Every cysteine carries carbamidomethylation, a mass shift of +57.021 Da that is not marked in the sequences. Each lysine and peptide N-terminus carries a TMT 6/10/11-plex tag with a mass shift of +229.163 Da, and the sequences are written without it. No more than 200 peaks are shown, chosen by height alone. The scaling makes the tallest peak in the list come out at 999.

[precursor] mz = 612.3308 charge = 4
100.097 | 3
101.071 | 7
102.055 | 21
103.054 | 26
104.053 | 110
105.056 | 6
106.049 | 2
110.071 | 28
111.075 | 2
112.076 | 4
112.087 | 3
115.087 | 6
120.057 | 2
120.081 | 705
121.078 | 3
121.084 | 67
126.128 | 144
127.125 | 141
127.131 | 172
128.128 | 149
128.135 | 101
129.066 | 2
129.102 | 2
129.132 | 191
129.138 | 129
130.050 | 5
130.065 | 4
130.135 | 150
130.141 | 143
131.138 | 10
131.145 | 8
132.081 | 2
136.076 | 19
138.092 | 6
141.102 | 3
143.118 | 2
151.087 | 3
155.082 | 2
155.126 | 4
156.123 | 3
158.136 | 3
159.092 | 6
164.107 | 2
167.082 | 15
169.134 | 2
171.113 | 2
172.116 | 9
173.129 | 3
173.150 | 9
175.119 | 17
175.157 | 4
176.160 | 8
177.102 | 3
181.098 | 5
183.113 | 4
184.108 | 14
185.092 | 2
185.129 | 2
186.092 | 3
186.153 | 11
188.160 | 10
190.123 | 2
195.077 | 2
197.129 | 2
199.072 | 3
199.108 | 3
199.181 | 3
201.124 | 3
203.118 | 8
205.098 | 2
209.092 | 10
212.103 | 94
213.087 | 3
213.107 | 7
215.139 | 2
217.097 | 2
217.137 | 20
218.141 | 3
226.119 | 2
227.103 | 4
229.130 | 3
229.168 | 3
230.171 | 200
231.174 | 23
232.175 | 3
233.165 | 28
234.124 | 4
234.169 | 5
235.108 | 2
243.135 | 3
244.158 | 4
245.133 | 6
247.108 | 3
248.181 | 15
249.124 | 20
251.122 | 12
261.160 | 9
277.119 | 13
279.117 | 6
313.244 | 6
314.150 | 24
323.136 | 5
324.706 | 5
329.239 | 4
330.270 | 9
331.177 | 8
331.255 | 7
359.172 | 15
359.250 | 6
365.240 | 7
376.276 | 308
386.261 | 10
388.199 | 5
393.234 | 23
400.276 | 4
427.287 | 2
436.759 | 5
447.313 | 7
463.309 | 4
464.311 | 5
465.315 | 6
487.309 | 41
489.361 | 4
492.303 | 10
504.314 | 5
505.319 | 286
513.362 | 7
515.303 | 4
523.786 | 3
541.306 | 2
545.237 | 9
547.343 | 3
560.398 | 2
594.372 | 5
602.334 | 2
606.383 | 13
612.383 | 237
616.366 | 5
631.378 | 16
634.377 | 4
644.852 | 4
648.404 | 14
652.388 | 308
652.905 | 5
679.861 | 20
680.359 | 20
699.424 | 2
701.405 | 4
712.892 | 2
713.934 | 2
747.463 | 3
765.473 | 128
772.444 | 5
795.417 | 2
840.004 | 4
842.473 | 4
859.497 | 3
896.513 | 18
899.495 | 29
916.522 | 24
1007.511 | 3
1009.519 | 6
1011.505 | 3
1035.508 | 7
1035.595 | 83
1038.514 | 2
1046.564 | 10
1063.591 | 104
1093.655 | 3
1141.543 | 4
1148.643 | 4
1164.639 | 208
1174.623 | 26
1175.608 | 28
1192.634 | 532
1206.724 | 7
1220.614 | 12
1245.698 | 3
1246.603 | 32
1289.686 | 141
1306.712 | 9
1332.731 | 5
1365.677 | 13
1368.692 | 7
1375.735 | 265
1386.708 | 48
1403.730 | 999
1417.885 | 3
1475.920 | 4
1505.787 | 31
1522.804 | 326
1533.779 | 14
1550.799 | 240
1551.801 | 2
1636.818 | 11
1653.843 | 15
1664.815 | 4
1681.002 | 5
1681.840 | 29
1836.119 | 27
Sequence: YVRPGGGFEPNFMLFEK
Reliability: very high, 99%
Precursor mass error: +0.8 ppm
Bonds covered: 14 of 16
Protein: Glutathione peroxidase 1 (GPX1, P07203)
Residues: 98-114
Species: Homo sapiens
Precursor neutral mass: 2445.294 Da
Order not fixed by the main ion series: P4-G6
Marked peaks: E immonium at 102.055; M immonium at 104.053; M immonium isotope at 105.056; R-NH3 immonium at 112.087; F immonium at 120.081; F immonium isotope at 121.084; tag reporter at 126.128; tag reporter at 127.125; tag reporter at 127.131; tag reporter at 128.128; tag reporter at 128.135; tag reporter at 129.132; tag reporter at 129.138; tag reporter at 130.135; tag reporter at 130.141; tag reporter at 131.138; tag reporter at 131.145; Y immonium at 136.076; PG internal at 155.082; GF-CO internal at 177.102; PN-CO internal at 184.108; EP-CO internal at 199.108; GF internal at 205.098; EP-H2O internal at 209.092; PN internal at 212.103; PN internal isotope at 213.107; ML-CO internal at 217.137; ML-CO internal isotope at 218.141; EP internal at 227.103; tag ion at 230.171; tag ion isotope at 231.174; tag ion 2nd isotope at 232.175; LF-CO internal at 233.165; LF-CO internal isotope at 234.169; y2-H2O++ at 244.158; ML internal at 245.133; FE-CO internal at 249.124; FM-CO internal at 251.122; LF internal at 261.160; FE internal at 277.119; FM internal at 279.117; b3++ at 324.706; PNF internal at 359.172; y1-NH3 at 359.250; a1 at 365.240; y1 at 376.276; b1 at 393.234; a2 at 464.311; y2-H2O at 487.309; b2 at 492.303; y2 at 505.319; b8-NH3++ at 523.786; PGGGFE internal at 545.237; b3-NH3 at 631.378; y3-H2O at 634.377; b3 at 648.404; y3 at 652.388; y4-H2O at 747.463; y4 at 765.473; b6-NH3 at 842.473; b6 at 859.497; y5 at 896.513; b7-NH3 at 899.495; b7 at 916.522; a8 at 1035.595; b8-NH3 at 1046.564; b8 at 1063.591; a9 at 1164.639; b9-H2O at 1174.623; b9-NH3 at 1175.608; b9 at 1192.634; b10 at 1289.686; a11 at 1375.735; b11-NH3 at 1386.708; b11 at 1403.730; a12 at 1522.804; b12-NH3 at 1533.779; b12 at 1550.799; b12 isotope at 1551.801; a13 at 1653.843; b13-NH3 at 1664.815; b13 at 1681.840

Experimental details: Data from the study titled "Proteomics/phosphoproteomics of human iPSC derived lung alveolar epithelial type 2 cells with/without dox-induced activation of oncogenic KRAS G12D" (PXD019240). This one is from Homo sapiens. The sample: strain: iPSC line with NKX2-1 GFP and SFTPC tdTomato reporters; material: iPSC-derived alveolar epithelial type 2 cells; genotype: doxycycline-inducible KRAS G12D in AAVS1; extract: whole proteome; tmt mix: doxycycline vs vehicle. The sample was digested using trypsin. Note that the instrument was Q Exactive HF-X. Fragment peaks have been charge-reduced to 1+ wherever their charge could be determined.